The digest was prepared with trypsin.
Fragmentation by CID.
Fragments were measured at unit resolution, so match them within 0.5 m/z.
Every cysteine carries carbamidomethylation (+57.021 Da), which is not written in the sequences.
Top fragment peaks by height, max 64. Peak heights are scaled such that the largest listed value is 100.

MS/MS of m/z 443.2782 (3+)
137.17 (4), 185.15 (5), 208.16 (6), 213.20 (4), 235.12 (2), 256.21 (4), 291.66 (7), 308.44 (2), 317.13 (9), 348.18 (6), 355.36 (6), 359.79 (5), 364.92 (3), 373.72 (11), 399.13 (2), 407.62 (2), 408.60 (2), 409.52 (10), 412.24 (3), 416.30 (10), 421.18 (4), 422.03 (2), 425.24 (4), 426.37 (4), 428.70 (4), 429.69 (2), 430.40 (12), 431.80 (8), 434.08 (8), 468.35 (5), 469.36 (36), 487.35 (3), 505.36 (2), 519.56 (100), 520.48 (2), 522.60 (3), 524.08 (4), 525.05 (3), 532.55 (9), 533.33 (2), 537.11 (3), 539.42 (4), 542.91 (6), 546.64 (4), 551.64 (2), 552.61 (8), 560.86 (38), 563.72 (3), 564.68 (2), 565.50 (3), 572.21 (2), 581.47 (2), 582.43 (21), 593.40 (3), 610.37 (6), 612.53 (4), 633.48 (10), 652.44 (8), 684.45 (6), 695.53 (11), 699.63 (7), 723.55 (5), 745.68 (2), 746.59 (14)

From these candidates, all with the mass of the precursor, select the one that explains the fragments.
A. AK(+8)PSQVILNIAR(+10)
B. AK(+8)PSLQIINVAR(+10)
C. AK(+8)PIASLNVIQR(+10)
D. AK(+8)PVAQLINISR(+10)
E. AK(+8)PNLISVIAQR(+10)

Answer B: AK(+8)PSLQIINVAR(+10). How many b and y ions does each candidate match? 9 for A, 22 for B, 7 for C, 5 for D and 7 for E.

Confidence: 0.99
Ion assignments:
- y1+, 185.15
- y2+, 256.21
- y3+, 355.36
- y4+, 469.36
- y5+, 582.43
- y6+, 695.53
- y10++, 560.86
- b2+, 208.16
- b5+, 505.36
- b6+, 633.48
- b6++, 317.13
- b7+, 746.59
- b7++, 373.72
- b8++, 430.40